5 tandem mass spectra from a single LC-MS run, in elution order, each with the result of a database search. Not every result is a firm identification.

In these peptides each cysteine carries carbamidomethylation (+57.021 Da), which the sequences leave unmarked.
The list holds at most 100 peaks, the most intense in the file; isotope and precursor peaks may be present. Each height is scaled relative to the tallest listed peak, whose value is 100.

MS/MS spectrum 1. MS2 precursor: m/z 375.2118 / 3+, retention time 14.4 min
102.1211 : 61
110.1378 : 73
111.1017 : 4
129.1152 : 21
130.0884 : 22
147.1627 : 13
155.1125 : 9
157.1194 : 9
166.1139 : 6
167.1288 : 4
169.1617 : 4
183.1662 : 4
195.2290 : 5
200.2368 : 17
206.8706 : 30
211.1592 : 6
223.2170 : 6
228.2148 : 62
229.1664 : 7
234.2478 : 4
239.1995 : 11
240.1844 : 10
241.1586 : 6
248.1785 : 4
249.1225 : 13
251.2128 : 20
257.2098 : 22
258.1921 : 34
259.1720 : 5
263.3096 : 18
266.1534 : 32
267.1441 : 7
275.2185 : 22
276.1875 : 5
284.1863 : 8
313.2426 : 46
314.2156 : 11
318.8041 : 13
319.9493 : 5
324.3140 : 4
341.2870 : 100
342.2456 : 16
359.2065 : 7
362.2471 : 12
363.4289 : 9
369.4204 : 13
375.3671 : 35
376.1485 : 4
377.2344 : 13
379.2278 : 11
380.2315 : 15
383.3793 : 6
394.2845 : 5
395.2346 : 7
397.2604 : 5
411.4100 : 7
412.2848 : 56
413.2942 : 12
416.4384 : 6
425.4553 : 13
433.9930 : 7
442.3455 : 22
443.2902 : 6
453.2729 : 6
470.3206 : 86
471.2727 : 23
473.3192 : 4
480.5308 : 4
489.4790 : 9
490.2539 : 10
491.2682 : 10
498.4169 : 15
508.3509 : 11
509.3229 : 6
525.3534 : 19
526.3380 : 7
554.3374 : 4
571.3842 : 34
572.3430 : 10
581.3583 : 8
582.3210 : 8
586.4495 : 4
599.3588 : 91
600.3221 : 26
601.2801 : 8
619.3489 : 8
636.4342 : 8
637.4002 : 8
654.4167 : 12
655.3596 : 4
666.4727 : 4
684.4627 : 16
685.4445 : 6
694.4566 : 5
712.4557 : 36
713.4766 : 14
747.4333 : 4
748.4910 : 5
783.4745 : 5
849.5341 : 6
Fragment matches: 129.1152 a1, 130.0884 y1-NH3
Top candidate: RALEELHQK
Est. probability: 60%

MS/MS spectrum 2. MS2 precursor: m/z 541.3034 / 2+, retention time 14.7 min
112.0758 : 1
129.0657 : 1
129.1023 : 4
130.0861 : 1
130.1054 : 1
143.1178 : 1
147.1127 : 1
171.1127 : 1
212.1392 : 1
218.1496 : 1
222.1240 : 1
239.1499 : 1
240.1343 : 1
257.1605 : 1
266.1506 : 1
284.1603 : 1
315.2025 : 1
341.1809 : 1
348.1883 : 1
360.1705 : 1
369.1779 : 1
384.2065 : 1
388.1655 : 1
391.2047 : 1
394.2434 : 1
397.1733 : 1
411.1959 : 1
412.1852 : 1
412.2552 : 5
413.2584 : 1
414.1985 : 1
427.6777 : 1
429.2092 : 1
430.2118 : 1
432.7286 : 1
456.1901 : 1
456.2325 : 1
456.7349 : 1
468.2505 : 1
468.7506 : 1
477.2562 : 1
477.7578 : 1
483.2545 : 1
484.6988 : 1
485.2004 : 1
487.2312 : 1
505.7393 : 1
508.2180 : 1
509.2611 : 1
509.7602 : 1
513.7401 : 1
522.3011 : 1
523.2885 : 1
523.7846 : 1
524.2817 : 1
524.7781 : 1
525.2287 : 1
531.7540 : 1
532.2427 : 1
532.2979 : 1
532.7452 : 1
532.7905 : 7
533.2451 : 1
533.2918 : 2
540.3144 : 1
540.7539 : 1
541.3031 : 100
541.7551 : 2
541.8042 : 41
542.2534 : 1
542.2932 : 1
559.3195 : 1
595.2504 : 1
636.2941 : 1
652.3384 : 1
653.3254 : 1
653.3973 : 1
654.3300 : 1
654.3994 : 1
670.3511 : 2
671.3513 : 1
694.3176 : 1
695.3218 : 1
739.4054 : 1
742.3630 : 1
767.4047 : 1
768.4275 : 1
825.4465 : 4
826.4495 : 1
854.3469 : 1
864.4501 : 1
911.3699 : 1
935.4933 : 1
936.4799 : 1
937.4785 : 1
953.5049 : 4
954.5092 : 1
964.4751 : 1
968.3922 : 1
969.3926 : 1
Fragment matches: 129.1023 y1-H2O, 130.0861 y1-NH3, 130.1054 y1-H2O M+1, 147.1127 y1, 218.1496 y2, 239.1499 b2-H2O, 240.1343 b2-NH3, 257.1605 b2, 266.1506 PPA internal, 315.2025 y3, 384.2065 b7(2+), 394.2434 y4-H2O, 411.1959 b4-H2O, 412.1852 b4-NH3, 412.2552 y4, 413.2584 y4 M+1, 414.1985 QGDL internal, 429.2092 b4, 430.2118 b4 M+1, 432.7286 b8(2+), 468.2505 b9(2+), 468.7506 b9(2+) M+1, 477.2562 y9(2+), 477.7578 y9(2+) M+1, 523.2885 y5-NH3, 532.2979 prec-H2O(2+), 532.7905 prec-NH3(2+), 533.2918 prec-NH3(2+) M+1, 541.3031 prec(2+), 541.8042 prec(2+) M+1, 652.3384 b6-H2O, 653.3254 b6-NH3, 653.3973 y6, 654.3300 b6-NH3 M+1, 654.3994 y6 M+1, 670.3511 b6, 671.3513 b6 M+1, 739.4054 a7, 767.4047 b7, 768.4275 y7, 825.4465 y8, 826.4495 y8 M+1, 864.4501 b8, 935.4933 b9, 936.4799 y9-NH3, 937.4785 y9-NH3 M+1, 953.5049 y9, 954.5092 y9 M+1
Top candidate: KQGDLQPPAK
Est. probability: 99%
Precursor error: -0.5 ppm

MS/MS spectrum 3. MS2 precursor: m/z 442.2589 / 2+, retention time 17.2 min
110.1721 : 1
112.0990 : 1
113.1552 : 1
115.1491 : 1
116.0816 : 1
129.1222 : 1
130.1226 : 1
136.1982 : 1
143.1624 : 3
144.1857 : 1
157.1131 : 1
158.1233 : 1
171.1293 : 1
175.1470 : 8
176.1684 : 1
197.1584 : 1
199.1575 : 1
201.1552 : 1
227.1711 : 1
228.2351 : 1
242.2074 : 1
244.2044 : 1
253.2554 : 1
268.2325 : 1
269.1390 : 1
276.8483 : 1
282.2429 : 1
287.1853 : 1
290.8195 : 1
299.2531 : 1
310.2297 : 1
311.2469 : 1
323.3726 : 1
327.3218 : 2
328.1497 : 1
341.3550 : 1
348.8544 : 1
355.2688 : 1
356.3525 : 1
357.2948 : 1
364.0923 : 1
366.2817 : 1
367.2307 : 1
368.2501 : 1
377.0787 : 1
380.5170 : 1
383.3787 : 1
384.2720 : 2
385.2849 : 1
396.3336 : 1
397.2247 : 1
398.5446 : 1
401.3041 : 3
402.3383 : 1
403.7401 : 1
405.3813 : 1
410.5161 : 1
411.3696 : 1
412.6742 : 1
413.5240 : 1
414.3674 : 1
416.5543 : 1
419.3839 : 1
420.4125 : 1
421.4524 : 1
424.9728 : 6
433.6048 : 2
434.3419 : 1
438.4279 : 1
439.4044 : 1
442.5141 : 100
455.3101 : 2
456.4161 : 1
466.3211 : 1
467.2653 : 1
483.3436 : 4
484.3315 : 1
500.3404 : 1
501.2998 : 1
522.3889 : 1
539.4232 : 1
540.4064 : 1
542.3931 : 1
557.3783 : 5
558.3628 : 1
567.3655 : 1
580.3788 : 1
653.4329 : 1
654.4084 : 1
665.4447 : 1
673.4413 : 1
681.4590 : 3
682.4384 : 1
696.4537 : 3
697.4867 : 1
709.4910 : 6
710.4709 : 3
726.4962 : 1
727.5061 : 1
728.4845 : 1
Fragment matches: nothing assigned
Top candidate: GLRGVPER
Est. probability: 60%

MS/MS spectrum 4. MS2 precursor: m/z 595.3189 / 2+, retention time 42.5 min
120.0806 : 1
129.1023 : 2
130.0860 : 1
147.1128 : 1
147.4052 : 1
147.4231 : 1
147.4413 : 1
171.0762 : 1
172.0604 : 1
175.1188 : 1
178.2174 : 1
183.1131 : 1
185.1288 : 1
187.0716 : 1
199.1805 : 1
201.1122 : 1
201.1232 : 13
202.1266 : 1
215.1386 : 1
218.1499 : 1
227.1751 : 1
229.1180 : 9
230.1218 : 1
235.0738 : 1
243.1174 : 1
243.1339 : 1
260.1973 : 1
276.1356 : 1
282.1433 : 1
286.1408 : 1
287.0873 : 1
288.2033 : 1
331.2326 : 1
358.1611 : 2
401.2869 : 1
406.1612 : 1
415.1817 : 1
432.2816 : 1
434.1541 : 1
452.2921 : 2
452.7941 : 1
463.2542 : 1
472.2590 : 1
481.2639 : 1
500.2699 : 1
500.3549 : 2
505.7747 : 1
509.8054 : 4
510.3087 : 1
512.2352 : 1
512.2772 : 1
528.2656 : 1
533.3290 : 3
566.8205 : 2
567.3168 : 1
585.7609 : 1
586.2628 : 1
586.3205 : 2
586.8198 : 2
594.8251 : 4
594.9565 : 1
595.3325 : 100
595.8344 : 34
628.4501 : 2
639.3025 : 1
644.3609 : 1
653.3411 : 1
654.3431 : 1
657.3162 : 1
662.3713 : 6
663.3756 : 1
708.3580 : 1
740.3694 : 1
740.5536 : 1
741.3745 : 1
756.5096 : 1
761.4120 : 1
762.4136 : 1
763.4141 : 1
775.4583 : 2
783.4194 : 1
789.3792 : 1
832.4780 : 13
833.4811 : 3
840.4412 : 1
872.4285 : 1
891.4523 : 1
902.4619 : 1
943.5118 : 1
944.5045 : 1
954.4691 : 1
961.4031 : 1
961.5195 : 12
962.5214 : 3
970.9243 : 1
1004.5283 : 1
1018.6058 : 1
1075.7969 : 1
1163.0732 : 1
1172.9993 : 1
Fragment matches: 129.1023 y1-H2O, 130.0860 y1-NH3, 147.1128 y1, 185.1288 LA internal, 187.0716 EG internal, 201.1232 a2, 202.1266 a2 M+1, 215.1386 TL internal, 218.1499 y2, 229.1180 b2, 230.1218 b2 M+1, 243.1339 LE internal, 331.2326 y3, 358.1611 b3, 415.1817 b4, 432.2816 y4, 472.2590 y9-H2O(2+), 481.2639 y9(2+), 500.2699 a5, 528.2656 b5, 533.3290 y5, 639.3025 b6-H2O, 644.3609 y6-H2O, 662.3713 y6, 663.3756 y6 M+1, 775.4583 y7, 832.4780 y8, 833.4811 y8 M+1, 943.5118 y9-H2O, 954.4691 b9-H2O, 961.5195 y9, 962.5214 y9 M+1
Top candidate: DLEGLETTLAK
Est. probability: 99%
Precursor error: -0.5 ppm

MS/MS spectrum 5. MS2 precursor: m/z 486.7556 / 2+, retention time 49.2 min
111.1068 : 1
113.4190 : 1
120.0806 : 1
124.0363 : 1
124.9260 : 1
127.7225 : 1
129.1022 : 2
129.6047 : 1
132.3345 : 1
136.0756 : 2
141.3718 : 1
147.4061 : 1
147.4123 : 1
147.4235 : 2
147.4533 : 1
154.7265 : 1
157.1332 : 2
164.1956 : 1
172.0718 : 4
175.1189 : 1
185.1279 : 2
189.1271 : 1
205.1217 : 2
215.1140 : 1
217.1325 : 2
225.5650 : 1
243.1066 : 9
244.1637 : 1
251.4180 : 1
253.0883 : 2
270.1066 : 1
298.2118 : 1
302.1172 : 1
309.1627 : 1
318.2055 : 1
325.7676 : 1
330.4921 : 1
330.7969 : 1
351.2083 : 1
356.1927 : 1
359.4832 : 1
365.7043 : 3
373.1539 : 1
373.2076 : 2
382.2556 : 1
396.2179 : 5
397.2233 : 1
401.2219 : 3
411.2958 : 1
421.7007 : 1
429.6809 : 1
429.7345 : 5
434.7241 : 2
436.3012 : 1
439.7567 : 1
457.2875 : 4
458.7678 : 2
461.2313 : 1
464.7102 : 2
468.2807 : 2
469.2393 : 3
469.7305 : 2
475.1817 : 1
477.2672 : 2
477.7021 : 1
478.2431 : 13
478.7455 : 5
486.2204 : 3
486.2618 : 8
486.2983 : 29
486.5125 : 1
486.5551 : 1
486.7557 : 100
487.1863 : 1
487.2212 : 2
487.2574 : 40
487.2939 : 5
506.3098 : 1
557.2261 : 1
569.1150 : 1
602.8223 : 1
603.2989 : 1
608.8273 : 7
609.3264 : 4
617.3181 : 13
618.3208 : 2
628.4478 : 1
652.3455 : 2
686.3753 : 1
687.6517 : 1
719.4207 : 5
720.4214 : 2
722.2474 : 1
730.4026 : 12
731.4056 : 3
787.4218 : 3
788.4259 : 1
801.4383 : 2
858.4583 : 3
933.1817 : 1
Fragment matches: 129.1022 y1-H2O, 157.1332 AI-CO internal, 172.0718 b2, 185.1279 AI internal, 215.1140 a3, 243.1066 b3, 309.1627 y5(2+), 356.1927 b4, 365.7043 y6(2+), 401.2219 y7(2+), 429.7345 y8(2+), 457.2875 y4, 478.2431 prec-NH3(2+), 478.7455 prec-NH3(2+) M+1, 486.7557 prec(2+), 487.2574 prec(2+) M+1, 617.3181 y5, 618.3208 y5 M+1, 730.4026 y6, 731.4056 y6 M+1, 801.4383 y7, 858.4583 y8
Top candidate: NGAICPRGK
Est. probability: 98%
Precursor error: -0.4 ppm

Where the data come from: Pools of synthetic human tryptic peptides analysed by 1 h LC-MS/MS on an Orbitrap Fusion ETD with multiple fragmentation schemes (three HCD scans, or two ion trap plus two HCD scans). Experimental condition: run type: standard. Fragmentation method: HCD. These are synthetic peptides, not a digest.